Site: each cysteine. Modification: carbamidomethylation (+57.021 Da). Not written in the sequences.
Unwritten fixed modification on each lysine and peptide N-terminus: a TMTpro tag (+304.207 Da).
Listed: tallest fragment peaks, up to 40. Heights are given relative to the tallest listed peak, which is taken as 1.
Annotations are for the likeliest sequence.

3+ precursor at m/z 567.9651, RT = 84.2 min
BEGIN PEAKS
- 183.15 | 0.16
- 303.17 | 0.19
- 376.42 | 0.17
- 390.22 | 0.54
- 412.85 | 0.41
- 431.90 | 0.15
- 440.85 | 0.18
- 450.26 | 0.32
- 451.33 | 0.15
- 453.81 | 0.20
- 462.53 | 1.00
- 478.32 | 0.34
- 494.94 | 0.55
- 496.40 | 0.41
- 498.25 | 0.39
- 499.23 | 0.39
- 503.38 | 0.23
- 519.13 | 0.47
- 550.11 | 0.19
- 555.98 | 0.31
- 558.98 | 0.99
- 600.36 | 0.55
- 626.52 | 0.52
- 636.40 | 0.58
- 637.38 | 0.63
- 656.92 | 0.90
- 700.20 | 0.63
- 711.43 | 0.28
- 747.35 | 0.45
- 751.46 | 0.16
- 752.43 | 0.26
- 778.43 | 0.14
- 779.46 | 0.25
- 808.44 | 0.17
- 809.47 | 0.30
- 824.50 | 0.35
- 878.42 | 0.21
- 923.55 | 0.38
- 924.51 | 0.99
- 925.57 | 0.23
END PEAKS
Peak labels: y2 = 303.17; y3 = 390.22; y4 = 503.38; y6 = 747.35; y7 = 878.42; y8^2 = 496.40; b4 = 711.43; b5 = 824.50; b6^2 = 478.32; b8^2 = 600.36; b9^2 = 656.92; b10^2 = 700.20
Peptide call: TFSALMDELSQR
Confidence: high, 90%
Mods: only the fixed ones; Monoisotopic mass: 1700.8728 Da; Mass error: +0.4 ppm; Backbone bonds with an ion: 6 of 11; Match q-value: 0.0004

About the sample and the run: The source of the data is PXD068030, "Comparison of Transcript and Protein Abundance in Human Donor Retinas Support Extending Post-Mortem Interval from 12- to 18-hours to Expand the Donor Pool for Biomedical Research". Species of origin: Homo sapiens. Experimental condition: material: retina (macular punch inferior to fovea); mixed in multiplex: post-mortem interval 12 h and 18 h, 7 donors; fraction: high pH fraction 29% acetonitrile. Proteolysis: trypsin. Instrument = Orbitrap Eclipse; fragmentation = CID. Fragment tolerance: 0.5 m/z.